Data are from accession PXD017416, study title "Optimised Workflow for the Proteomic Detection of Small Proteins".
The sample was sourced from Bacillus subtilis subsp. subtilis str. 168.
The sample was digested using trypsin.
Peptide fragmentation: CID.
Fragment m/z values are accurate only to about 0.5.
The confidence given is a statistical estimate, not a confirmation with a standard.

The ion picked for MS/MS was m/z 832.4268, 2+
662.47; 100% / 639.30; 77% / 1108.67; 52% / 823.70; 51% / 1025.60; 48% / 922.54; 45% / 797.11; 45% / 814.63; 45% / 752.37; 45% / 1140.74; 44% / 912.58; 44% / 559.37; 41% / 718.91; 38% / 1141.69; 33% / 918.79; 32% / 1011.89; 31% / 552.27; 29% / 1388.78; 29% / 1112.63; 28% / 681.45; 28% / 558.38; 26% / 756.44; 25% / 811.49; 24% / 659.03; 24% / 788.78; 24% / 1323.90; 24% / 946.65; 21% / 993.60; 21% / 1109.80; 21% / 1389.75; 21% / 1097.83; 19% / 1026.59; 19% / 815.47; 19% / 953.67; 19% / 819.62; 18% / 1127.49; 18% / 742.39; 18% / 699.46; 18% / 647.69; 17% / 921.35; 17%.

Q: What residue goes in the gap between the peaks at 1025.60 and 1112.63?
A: Taking the difference yields 87.03, in agreement with serine (S), residue mass 87.03.

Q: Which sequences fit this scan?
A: ALEEIDAGLLSFEKE
Match confidence: 99%

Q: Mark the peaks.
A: 552.27 y4, 639.30 y5, 752.37 y6, 922.54 y8, 993.60 y9, 1108.67 y10, 797.11 y14++, 742.39 b7, 912.58 b9, 1025.60 b10, 1112.63 b11, 1388.78 b13, 823.70 p-H2O++, 1026.59 b10 isotope, 1109.80 y10 isotope, 1389.75 b13 isotope

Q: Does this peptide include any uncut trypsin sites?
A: The peptide has 1, after K14.

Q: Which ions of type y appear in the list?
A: y4, y5, y6, y8, y9, y10 and y14.

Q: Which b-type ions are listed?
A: b7, b9, b10, b11 and b13.

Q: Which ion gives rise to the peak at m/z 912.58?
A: Peak m/z 912.58 -> b9: the first 9 residues (ALEEIDAGL), charge 1+.